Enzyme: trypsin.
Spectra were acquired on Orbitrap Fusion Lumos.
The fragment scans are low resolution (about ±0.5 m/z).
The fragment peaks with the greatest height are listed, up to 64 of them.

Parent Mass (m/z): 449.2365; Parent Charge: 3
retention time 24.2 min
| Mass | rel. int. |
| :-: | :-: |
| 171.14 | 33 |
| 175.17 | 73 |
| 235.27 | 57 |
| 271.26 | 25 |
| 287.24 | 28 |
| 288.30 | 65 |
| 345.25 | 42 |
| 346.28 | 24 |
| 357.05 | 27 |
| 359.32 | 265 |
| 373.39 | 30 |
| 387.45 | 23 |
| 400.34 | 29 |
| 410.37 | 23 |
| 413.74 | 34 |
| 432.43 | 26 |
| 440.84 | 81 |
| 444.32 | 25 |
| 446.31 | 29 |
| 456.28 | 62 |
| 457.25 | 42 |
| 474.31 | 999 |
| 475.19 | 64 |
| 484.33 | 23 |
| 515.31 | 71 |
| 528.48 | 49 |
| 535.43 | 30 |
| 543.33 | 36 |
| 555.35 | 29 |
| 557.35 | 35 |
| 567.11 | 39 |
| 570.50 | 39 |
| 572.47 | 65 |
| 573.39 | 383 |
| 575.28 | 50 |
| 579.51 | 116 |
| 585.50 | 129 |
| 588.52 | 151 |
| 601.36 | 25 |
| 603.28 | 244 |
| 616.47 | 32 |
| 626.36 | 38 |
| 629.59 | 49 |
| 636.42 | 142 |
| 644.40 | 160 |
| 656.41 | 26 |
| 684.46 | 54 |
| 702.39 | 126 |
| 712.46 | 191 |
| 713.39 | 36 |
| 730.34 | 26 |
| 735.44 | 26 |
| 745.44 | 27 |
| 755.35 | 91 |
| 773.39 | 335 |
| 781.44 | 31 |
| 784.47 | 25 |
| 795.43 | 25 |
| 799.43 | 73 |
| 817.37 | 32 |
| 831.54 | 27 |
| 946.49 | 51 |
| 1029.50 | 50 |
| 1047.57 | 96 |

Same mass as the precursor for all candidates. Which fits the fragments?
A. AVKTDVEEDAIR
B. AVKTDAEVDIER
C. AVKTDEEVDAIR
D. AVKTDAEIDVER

Choice C (AVKTDEEVDAIR). b and y ions that find a matching peak: 12 for A, 8 for B, 17 for C and 8 for D.

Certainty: high, 99%
Peak labels:
* 171.14 = b2
* 175.17 = y1
* 287.24 = y5 2+
* 288.30 = y2
* 359.32 = y3
* 400.34 = b4
* 456.28 = y4-H2O
* 474.31 = y4
* 475.19 = y4 13C
* 515.31 = b5
* 555.35 = y5-H2O
* 573.39 = y5
* 579.51 = y10-H2O 2+
* 588.52 = y10 2+
* 626.36 = b6-H2O
* 644.40 = b6
* 684.46 = y6-H2O
* 702.39 = y6
* 755.35 = b7-H2O
* 773.39 = b7
* 831.54 = y7
* 946.49 = y8
* 1029.50 = y9-H2O
* 1047.57 = y9